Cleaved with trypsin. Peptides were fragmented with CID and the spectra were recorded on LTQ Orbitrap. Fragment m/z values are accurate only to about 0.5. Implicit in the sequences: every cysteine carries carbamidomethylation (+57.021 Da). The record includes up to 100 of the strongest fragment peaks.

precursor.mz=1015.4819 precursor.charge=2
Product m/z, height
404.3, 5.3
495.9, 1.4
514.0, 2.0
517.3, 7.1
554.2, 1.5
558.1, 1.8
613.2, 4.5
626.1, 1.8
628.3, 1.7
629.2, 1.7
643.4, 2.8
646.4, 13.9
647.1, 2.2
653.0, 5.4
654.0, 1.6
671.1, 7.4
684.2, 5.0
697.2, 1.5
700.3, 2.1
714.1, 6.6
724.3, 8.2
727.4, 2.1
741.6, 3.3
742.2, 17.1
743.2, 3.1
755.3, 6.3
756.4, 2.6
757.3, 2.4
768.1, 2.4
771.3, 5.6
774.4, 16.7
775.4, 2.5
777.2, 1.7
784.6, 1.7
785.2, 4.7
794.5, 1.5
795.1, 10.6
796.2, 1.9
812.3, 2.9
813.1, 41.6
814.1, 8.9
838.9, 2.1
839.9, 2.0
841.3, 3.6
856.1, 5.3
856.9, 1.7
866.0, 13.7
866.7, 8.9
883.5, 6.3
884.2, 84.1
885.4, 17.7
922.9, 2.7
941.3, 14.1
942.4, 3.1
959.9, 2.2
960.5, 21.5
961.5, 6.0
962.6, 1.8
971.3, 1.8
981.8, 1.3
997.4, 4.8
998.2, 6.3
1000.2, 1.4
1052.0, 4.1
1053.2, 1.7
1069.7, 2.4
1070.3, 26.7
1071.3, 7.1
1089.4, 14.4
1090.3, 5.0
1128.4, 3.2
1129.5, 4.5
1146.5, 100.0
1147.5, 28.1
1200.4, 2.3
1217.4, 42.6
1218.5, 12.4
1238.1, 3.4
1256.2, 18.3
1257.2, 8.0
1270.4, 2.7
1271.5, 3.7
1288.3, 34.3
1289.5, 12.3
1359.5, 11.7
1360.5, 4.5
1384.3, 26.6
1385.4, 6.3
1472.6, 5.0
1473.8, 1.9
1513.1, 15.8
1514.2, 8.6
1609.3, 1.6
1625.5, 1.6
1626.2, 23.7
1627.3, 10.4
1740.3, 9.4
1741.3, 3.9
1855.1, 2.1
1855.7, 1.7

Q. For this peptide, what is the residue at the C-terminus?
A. Arginine, symbol R.

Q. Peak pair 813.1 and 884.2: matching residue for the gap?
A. The observed gap, 71.1, agrees with the residue mass of alanine (A), 71.0.

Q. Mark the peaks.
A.
mz,ion
517.3,y4+
646.4,y5+ +E
774.4,y6+ +Q
960.5,y7+ +W
1089.4,y8+ +E
1146.5,y9+ +G
1217.4,y10+ +A
1288.3,y11+ +A
1359.5,y12+ +A
1472.6,y13+ +L
866.0,y15++ +EE
671.1,b6+
742.2,b7+ +A
813.1,b8+ +A
884.2,b9+ +A
941.3,b10+ +G
1070.3,b11+ +E
1384.3,b13+ +WQ
1855.7,b17+
1128.4,y9-H2O+
1129.5,y9-NH3+
1200.4,y10-NH3+
1270.4,y11-H2O+
1271.5,y11-NH3+
724.3,b7-H2O+
795.1,b8-H2O+
643.4,a6+
714.1,a7+
785.2,a8+
743.2,b7+ iso1
775.4,y6+ iso1
796.2,b8-H2O+ iso1
814.1,b8+ iso1
885.4,b9+ iso1
961.5,y7+ iso1
1090.3,y8+ iso1
1147.5,y9+ iso1
1218.5,y10+ iso1
1289.5,y11+ iso1
1360.5,y12+ iso1
1385.4,b13+ iso1

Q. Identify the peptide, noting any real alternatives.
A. EAVEELAAAGEWQELNDR, very high

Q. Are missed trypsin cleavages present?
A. No.

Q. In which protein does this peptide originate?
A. Phosphoglucomutase/phosphomannomutase alpha/beta/alpha domain I (Amuc_0155, B2ULV5), residues 46 to 63.

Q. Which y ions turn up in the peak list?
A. y4, y5, y6, y7, y8, y9, y10, y11, y12, y13 and y15.